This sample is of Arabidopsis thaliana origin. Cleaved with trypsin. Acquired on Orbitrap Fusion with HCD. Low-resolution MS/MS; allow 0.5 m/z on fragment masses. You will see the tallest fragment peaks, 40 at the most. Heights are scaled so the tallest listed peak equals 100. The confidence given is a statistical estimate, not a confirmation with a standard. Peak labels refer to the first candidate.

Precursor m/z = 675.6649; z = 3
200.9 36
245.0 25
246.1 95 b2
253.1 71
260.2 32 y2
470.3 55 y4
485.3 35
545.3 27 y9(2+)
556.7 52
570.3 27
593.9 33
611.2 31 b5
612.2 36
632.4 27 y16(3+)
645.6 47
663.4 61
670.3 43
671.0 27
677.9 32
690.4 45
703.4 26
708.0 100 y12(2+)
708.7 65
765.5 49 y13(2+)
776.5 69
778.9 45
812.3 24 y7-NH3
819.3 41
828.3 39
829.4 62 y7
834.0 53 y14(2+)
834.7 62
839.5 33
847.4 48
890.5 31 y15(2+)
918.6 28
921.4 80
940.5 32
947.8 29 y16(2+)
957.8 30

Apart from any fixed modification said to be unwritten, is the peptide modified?
The answer is no.

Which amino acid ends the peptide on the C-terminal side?
K, lysine.

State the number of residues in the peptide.
17 residues in total.

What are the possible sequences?
#1 MNIHDPQTMKDDEPLLK (99%)

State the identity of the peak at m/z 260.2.
The annotation at m/z 260.2 is y2, which stands for the last 2 residues (LK), charge 1+.